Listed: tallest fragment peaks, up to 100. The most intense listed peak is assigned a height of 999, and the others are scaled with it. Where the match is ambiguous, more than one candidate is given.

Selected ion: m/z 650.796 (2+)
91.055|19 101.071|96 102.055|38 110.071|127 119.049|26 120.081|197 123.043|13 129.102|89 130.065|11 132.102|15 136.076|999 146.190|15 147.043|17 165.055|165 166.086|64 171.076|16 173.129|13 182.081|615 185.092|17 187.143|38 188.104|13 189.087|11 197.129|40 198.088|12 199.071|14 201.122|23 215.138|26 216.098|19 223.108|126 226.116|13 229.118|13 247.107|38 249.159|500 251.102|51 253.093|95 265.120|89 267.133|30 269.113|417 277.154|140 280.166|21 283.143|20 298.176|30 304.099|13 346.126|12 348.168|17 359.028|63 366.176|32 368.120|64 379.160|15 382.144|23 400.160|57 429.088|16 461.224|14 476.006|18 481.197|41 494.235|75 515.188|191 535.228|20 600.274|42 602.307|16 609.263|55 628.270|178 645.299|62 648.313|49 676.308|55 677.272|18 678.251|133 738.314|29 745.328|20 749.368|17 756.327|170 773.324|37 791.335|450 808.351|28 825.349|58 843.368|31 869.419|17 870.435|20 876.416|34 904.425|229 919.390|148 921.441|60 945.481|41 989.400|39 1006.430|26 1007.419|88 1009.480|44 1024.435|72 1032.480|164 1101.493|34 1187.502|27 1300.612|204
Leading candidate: IYFDHDLQSY
Reliability: very strong
Not ruled out: none
PTMs: none; Elemental formula: C61H81N13O19; Calculated monoisotopic mass: 1299.5772 Da; Share of listed intensity explained: 64%; Bonds covered: 7 of 9; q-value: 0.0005; Species: Homo sapiens; Observed mass: 1299.577 Da
Assignments: {"101.071": "Imm-Q", "110.071": "Imm-H", "120.081": "Imm-F", "136.076": "Imm-Y", "182.081": "y1", "188.104": "int. QS-CO", "198.088": "int. QS-H2O", "201.122": "int. DL-CO", "216.098": "int. QS", "229.118": "int. DL", "249.159": "a2", "251.102": "y2-H2O", "253.093": "int. DH", "269.113": "y2", "277.154": "b2", "366.176": "int. HDL", "368.120": "int. DHD", "379.160": "y3-H2O", "400.160": "int. FDH", "494.235": "int. HDLQ", "515.188": "int. FDHD", "648.313": "a5", "676.308": "b5", "773.324": "b6-H2O", "791.335": "b6", "904.425": "b7", "1006.430": "y8-H2O", "1024.435": "y8", "1032.480": "b8", "1101.493": "b9-H2O", "1187.502": "y9"}

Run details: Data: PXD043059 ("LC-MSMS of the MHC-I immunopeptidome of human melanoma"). The biological material was derived from Homo sapiens. Sample conditions: extract: MHC class I immunoprecipitated peptides. Data were acquired on peptides that had not been treated with a protease. Run on orbitrap.